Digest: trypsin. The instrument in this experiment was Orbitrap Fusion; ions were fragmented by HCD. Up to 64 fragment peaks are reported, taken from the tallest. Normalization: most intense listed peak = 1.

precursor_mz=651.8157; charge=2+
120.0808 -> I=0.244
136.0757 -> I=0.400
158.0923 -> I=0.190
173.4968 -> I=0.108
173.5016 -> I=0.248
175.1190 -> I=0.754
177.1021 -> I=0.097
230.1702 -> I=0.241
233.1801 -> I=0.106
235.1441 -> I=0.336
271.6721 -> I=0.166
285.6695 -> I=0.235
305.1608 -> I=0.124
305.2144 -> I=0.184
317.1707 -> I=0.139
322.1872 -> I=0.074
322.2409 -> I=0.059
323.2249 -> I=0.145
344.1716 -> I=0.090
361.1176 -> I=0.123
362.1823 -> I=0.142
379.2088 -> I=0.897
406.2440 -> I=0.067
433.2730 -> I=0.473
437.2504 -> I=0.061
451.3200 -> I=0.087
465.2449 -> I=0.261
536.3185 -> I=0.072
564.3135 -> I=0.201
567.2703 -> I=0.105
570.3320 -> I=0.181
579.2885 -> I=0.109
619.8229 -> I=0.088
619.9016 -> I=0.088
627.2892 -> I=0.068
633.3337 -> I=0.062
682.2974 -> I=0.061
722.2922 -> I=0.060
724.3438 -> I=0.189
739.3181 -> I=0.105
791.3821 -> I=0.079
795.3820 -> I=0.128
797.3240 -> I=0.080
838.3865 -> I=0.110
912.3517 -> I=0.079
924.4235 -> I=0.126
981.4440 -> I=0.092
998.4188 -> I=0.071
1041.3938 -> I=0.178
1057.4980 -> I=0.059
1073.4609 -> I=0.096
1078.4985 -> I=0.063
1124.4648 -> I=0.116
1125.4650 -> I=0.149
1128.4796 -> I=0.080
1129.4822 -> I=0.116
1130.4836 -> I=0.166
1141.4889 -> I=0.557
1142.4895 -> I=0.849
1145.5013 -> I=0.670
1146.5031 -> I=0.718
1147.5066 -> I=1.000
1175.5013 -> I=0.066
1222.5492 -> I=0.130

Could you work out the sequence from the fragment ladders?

Charge 2+ and m/z 651.8157 put the neutral mass of the precursor at 1301.617 Da.

y fragments, read from the C-terminus, starting with one water and one proton (19.018):
y1 175.1190: +156.1012 = R
y2 322.1872: +147.0682 = F
y3 379.2088: +57.0216 = G
y5 579.2885: +200.0797 = a mass that would fit A + E
y6 739.3181: +160.0296 = C(+57.02)
y7 838.3865: +99.0684 = V
MH+ exceeds the last y ion by 464.24, corresponding to C(+57.02) with the terminal +304.21

b-ion series, N-terminus onward, starting at 1.007 (a proton):
b1 465.2449: +464.2376 = C(+57.02) with the terminal +304.21
b2 564.3135: +99.0686 = V
b3 724.3438: +160.0303 = C(+57.02)
b4 795.3820: +71.0382 = A
b5 924.4235: +129.0415 = E
b6 981.4440: +57.0205 = G
End of the b ladder to MH+ - H2O: 303.17 = a mass that would fit F + R

The matching peptide is [TMTpro]-C[Carbamidomethyl]VC[Carbamidomethyl]AEGFR; 1301.618 Da is its calculated mass.

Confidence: 0.99
Fragment ions:
mz,ion
175.1190,y(1)
322.1872,y(2)
379.2088,y(3)
579.2885,y(5)
739.3181,y(6)
838.3865,y(7)
465.2449,b(1)
564.3135,b(2)
724.3438,b(3)
795.3820,b(4)
924.4235,b(5)
981.4440,b(6)
158.0923,y(1)-NH3
305.1608,y(2)-NH3
362.1823,y(3)-NH3
722.2922,y(6)-NH3
437.2504,a(1)
536.3185,a(2)
361.1176,int. C[Carbamidomethyl]AE
120.0808,F immonium
305.2144,cleaved tag